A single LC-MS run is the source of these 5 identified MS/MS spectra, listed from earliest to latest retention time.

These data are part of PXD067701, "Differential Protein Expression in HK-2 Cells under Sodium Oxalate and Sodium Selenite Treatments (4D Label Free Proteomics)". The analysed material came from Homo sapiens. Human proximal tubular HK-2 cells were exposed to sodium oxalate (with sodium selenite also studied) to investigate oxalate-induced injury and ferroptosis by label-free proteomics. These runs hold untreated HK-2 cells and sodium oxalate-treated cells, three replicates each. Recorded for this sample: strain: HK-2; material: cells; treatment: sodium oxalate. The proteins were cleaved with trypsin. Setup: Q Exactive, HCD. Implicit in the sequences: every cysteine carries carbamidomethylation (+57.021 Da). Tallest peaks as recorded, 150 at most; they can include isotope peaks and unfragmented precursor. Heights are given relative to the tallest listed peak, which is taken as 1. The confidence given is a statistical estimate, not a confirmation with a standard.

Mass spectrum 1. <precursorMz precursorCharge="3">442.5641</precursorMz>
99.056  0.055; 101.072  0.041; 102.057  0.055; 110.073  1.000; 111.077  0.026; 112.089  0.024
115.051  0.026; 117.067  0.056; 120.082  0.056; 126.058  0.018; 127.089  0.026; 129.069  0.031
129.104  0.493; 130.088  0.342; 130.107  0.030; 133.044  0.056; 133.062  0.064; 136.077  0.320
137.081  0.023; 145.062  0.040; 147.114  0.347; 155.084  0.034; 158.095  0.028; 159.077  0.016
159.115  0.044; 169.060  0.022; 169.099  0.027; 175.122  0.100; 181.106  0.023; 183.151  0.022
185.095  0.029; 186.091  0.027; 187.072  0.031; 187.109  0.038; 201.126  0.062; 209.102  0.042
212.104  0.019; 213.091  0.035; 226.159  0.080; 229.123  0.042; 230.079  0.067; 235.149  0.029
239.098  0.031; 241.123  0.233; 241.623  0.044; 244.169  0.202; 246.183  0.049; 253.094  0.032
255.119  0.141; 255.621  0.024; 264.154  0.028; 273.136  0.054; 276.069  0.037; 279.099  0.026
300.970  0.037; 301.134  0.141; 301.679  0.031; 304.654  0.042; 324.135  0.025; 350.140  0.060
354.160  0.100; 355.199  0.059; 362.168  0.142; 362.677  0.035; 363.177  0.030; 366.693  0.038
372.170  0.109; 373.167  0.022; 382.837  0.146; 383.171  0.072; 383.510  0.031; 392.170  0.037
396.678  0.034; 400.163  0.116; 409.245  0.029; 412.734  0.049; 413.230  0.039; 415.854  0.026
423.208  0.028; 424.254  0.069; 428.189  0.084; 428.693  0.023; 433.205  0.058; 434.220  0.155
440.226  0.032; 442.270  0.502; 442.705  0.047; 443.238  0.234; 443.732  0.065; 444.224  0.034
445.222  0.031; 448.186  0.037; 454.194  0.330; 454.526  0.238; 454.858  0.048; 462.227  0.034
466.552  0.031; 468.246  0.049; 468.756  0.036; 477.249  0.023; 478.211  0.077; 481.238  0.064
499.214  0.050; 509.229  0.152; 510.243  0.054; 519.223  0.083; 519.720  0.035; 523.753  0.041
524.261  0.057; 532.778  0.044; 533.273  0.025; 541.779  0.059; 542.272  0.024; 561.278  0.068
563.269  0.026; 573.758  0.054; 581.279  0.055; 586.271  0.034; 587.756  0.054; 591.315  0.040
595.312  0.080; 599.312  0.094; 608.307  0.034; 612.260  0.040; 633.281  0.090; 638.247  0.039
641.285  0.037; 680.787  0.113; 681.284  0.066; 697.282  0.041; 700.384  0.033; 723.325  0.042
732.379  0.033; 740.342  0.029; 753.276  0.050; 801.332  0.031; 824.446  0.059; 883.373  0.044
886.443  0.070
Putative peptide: GSVEEPKPEEPK
Certainty: 99%
Close rivals: -
PTMs: none | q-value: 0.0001
Peak labels: y_1-H2O+ 129.104, y_1+ 147.114, y_1-NH3+ 130.088, y_2+ 244.169, y_5+ 599.312, y_2-H2O+ 226.159, y_9++ 541.779, y_3-H2O+ 355.199, a_2+ 117.067, imm E 102.057, b_11-H2O++ 581.279, y_8-H2O++ 468.246, y_7++ 412.734, y_9-H2O++ 532.778, y_10++ 591.315, b_2+ 145.062, y_3++ 187.109, y_1-H2O+ isotope 130.107, y_9-NH3++ 533.273, y_8++ 477.249

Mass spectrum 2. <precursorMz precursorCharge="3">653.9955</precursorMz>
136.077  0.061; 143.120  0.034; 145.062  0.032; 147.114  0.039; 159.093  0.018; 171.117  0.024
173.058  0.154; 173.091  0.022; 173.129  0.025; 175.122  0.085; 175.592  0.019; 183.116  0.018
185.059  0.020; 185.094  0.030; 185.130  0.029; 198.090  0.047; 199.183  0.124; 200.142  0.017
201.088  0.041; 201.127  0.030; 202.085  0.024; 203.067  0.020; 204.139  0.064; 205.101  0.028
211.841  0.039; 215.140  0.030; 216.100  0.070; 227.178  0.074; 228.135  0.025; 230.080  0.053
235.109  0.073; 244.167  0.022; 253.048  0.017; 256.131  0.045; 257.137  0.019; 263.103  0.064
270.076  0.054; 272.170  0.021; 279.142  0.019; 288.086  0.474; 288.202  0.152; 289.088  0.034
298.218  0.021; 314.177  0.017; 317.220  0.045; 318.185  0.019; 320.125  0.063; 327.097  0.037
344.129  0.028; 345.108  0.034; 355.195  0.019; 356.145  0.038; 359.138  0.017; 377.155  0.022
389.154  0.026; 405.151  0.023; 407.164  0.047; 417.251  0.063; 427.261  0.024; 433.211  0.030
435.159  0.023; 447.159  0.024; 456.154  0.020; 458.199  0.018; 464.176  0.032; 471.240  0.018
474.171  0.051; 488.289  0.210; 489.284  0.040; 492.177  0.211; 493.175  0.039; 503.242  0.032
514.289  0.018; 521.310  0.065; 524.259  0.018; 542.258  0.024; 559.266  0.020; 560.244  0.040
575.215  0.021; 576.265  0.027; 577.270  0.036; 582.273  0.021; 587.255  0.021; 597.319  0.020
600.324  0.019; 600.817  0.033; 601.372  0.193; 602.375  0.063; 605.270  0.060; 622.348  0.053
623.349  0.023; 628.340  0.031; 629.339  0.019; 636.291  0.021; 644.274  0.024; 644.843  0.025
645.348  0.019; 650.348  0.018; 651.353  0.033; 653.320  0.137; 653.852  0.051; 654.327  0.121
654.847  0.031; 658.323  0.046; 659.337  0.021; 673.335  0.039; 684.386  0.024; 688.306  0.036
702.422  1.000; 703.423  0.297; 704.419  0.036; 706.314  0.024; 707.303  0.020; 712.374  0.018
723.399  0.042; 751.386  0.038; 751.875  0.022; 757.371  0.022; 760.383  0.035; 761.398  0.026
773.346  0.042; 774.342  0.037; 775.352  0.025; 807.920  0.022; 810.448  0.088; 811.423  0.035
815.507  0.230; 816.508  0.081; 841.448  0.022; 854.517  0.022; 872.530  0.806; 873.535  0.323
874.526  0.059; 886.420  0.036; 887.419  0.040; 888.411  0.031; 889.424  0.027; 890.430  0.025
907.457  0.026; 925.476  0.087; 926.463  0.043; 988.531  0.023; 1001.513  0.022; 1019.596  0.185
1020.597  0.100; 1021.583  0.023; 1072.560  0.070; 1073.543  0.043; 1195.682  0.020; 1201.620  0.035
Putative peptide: LLAEMDSQFDSTTGFLGK
Certainty: 90%
Close rivals: -
PTMs: none | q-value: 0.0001
Peak labels: a_2+ 199.183, y_8+ 810.448, y_9+ 925.476, b_2+ 227.178, y_10+ 1072.560, y_5+ 521.310, y_2+ 204.139, y_6+ 622.348, y_3+ 317.220, y_7+ 723.399, y_1+ 147.114, b_6+ 673.335, b_8+ 888.411, y_9-H2O+ 907.457, b_4+ 427.261, y_6+ isotope 623.349, b_3+ 298.218

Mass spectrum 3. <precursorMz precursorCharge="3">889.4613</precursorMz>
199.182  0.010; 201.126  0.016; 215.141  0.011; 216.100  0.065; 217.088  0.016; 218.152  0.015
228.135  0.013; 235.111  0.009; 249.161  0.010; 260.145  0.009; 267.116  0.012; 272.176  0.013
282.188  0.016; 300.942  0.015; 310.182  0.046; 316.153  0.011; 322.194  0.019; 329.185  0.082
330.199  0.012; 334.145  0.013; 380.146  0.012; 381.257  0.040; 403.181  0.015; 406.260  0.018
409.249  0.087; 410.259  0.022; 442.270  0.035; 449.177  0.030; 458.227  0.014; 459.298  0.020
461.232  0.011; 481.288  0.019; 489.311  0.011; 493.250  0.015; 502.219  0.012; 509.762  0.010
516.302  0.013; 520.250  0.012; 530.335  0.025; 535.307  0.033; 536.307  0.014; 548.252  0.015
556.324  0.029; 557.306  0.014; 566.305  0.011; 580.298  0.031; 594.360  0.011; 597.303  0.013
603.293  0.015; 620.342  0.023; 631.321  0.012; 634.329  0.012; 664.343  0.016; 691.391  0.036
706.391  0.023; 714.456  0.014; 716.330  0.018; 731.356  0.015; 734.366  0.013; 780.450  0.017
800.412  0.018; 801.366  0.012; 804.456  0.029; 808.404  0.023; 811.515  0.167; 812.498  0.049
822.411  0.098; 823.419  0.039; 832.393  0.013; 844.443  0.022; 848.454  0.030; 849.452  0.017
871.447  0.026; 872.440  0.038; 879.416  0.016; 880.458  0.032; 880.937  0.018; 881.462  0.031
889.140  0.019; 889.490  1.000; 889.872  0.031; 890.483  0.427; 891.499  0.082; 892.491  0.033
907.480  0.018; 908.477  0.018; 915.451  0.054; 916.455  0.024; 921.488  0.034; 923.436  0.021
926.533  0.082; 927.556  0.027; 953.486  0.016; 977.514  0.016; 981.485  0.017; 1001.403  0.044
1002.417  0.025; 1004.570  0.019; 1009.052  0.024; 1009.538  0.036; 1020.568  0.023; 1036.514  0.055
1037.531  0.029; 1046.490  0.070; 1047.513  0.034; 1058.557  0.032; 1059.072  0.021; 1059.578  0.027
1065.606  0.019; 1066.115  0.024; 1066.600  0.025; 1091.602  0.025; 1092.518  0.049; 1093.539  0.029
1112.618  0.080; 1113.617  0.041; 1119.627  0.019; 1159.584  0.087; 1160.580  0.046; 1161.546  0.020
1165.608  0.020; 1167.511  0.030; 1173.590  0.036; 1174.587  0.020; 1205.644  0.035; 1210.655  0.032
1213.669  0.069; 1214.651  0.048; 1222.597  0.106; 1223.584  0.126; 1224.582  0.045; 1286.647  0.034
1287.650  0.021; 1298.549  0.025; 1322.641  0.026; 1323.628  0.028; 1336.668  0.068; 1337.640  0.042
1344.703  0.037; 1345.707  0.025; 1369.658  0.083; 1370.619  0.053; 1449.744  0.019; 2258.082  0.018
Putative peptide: SEVKPTASDMLYMTWDPALAQIAK
Certainty: 99%
Close rivals: -
PTMs: none | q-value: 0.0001
Peak labels: y_8+ 811.515, b_11+ 1159.584, y_9+ 926.533, y_10+ 1112.618, b_10+ 1046.490, y_11+ 1213.669, b_9+ 915.451, b_11+ isotope 1160.580, y_10+ isotope 1113.617, y_12+ 1344.703, y_4-NH3+ 442.270, b_11++ 580.298, b_12+ 1322.641, y_5+ 530.335, y_12+ isotope 1345.707, b_9+ isotope 916.455, y_4+ 459.298, y_8++ 406.260, b_8+ 800.412, y_12-NH3++ 664.343, y_2-NH3+ 201.126, b_2+ 217.088, y_2+ 218.152, b_9++ 458.227, y_7+ 714.456, b_3+ 316.153

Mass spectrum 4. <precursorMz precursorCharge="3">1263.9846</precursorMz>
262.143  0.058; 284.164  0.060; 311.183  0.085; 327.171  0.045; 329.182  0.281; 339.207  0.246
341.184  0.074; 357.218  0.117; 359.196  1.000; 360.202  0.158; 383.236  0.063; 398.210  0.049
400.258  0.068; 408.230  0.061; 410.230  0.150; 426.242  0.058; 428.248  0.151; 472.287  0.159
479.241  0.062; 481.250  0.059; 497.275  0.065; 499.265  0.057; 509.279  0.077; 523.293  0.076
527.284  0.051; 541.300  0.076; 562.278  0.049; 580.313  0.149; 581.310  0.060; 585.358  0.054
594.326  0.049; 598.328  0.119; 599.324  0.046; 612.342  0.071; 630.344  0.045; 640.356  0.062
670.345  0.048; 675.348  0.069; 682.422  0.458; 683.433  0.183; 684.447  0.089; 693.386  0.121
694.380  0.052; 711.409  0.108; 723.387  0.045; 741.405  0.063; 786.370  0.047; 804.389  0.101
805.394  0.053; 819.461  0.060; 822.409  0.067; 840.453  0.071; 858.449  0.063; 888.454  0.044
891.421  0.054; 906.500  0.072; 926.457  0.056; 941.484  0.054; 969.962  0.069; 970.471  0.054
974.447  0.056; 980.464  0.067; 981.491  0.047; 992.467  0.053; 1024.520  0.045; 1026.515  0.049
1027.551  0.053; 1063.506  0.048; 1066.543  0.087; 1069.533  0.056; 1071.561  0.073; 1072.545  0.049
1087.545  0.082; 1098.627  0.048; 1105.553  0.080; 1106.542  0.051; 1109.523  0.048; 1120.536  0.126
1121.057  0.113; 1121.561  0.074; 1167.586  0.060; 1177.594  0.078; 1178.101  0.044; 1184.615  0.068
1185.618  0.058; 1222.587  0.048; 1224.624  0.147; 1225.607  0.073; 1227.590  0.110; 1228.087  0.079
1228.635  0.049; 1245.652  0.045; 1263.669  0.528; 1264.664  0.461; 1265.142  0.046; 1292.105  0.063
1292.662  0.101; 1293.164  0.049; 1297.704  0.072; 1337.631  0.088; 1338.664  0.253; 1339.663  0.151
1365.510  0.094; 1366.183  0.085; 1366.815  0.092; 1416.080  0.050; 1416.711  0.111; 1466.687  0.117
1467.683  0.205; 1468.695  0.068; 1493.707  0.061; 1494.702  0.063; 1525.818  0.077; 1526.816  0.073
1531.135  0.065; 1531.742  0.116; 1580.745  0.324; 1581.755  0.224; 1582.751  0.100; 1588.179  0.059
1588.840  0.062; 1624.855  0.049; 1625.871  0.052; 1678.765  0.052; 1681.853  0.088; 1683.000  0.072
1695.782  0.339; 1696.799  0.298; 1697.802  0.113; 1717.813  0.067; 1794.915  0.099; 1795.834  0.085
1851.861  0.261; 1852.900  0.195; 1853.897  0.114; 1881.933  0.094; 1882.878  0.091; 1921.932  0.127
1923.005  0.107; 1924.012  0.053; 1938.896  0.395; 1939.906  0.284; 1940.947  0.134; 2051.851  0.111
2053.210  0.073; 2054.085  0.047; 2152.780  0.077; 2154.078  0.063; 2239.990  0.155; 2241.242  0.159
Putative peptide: VASVASTLETTFETISTLSGVDLENGTCSHPLIPDK
Certainty: 99%
Close rivals: -
PTMs: only the fixed ones | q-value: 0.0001
Peak labels: y_3+ 359.196, y_6+ 682.422, y_18+ 1938.896, y_15+ 1695.782, y_14+ 1580.745, y_15+ isotope 1696.799, y_18+ isotope 1939.906, int ASVA 329.182, y_17+ 1851.861, y_12+ 1338.664, b_4-H2O+ 339.207, y_14+ isotope 1581.755, y_13+ 1467.683, y_3+ isotope 360.202, b_5+ 428.248, y_12+ isotope 1339.663, y_7++ 410.230, y_11+ 1224.624, y_18-NH3+ 1921.932, y_21++ 1120.536, b_7-H2O+ 598.328, b_4+ 357.218, y_27++ 1466.687, y_15+ 2nd isotope 1697.802, y_23++ 1227.590, b_8-H2O+ 711.409, y_14+ 2nd isotope 1582.751, y_9+ 1066.543, y_23++ isotope 1228.087, y_3-H2O+ 341.184, y_8+ 906.500, b_9-H2O+ 840.453, y_18++ 969.962, y_13+ isotope 1468.695, b_6-H2O+ 497.275, y_24++ 1292.105, b_9+ 858.449, y_7+ 819.461, y_10+ 1167.586, y_2+ 262.143, y_17++ 926.457, y_18++ isotope 970.471, y_5+ 585.358, b_10-H2O+ 941.484, y_15-NH3+ 1678.765, y_19++ 1026.515

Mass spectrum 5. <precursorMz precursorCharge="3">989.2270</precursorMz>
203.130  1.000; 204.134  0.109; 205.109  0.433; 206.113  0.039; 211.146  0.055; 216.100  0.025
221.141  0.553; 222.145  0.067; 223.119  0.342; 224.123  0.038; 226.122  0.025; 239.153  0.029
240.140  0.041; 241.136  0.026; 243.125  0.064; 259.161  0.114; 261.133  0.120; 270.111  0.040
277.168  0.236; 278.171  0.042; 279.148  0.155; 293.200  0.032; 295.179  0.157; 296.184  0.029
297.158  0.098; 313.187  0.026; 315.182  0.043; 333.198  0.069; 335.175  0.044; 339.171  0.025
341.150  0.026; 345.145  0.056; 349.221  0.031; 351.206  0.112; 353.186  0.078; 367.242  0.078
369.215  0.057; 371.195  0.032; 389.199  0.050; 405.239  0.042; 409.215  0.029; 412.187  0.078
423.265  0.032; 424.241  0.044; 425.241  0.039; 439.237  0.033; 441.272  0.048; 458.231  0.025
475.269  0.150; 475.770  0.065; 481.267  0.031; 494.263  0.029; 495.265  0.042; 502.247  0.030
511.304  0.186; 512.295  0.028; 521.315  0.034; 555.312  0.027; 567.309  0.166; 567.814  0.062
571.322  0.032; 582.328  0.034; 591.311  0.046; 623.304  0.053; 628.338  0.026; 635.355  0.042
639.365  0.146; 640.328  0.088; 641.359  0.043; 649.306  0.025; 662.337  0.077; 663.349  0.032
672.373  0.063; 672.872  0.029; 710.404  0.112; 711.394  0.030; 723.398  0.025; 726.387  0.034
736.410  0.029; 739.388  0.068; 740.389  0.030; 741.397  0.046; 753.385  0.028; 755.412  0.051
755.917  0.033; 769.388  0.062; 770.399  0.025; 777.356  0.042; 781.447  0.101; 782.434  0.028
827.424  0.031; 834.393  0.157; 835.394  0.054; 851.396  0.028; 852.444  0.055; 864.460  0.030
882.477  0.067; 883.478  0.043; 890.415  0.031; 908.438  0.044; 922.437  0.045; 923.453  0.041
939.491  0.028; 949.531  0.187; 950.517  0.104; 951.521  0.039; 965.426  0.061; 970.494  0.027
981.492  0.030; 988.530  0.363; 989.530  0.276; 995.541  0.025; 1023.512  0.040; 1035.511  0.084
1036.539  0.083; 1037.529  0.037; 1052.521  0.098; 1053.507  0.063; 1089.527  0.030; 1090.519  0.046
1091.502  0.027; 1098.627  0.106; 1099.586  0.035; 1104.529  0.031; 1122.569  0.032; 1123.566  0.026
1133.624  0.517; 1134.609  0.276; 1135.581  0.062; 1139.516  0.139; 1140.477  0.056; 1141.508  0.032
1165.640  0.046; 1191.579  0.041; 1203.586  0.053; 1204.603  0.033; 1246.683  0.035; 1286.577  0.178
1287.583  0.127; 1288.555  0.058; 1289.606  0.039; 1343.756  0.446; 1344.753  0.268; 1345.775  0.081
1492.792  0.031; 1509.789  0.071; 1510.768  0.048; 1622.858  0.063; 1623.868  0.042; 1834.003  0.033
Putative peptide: GPDAAPFLLGLLTNELPLPSPAAAGAPPAAR
Certainty: 99%
Close rivals: -
PTMs: none | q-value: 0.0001
Peak labels: y_13+ 1133.624, y_15+ 1343.756, y_15+ isotope 1344.753, y_11+ 949.531, y_5+ 511.304, y_13++ 567.309, y_11++ 475.269, y_7+ 639.365, y_8+ 710.404, y_9+ 781.447, int AGAP 297.158, y_12+ 1036.539, b_5+ 412.187, int PSPA 353.186, b_15+ 1509.789, b_9+ 882.477, y_11++ isotope 475.770, y_15++ 672.373, b_16+ 1622.858, b_8+ 769.388, y_13++ isotope 567.814, int TNE 345.145, a_8+ 741.397, b_12+ 1165.640, b_9+ isotope 883.478, b_16+ isotope 1623.868, b_3+ 270.111, y_14+ 1246.683, y_6+ 582.328, b_15-NH3+ 1492.792, b_9-H2O+ 864.460, y_15++ isotope 672.872, b_10+ 939.491, b_4+ 341.150, int GAP 226.122, int LTNE 458.231